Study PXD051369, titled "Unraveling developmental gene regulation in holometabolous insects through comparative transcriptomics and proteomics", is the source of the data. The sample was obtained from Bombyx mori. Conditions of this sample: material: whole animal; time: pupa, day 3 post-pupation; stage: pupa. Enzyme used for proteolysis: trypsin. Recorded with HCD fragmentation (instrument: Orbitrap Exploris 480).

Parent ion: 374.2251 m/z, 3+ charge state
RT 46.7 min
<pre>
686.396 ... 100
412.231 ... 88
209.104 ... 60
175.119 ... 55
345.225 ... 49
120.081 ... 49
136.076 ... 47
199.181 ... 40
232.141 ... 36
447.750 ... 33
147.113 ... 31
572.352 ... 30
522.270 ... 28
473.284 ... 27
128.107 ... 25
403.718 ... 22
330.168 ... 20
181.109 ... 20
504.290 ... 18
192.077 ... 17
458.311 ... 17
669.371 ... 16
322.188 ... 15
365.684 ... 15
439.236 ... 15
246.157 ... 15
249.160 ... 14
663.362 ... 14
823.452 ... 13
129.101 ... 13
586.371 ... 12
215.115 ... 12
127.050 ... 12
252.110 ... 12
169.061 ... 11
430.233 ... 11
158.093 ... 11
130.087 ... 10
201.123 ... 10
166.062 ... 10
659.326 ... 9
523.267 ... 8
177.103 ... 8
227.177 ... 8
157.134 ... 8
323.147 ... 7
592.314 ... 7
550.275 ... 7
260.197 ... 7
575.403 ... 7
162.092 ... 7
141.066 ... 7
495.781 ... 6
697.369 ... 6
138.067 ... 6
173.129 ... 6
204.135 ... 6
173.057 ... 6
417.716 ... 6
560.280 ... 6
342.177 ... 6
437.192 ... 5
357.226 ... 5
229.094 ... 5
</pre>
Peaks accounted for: y6+ = 686.40 | y7++ = 412.23 | internal AH = 209.10 | y1+ = 175.12 | y3+ = 345.23 | a2+ = 199.18 | y2+ = 232.14 | y8++ = 447.75 | y5+ = 572.35 | y7-NH3++ = 403.72 | internal AH-CO = 181.11 | y9++ = 504.29 | y4+ = 458.31 | y6-NH3+ = 669.37 | internal LAH = 322.19 | y8-NH3++ = 439.24 | b6+ = 663.36 | y7+ = 823.45 | y2-NH3+ = 215.12 | internal HN = 252.11 | y1-NH3+ = 158.09 | b2+ = 227.18 | internal AHN = 323.15 | y9-NH3++ = 495.78 | internal NNL = 342.18 | internal AHNN = 437.19 | internal NN = 229.09
Candidate: ILAHNNLIGR
Assignment confidence: 0.99
Modified residues: none
Calculated monoisotopic mass: 1119.6513 Da
Error: +2.0 ppm
Share of listed intensity explained: 59%
Precursor neutral mass: 1119.653 Da
Order not shown by the fragments: none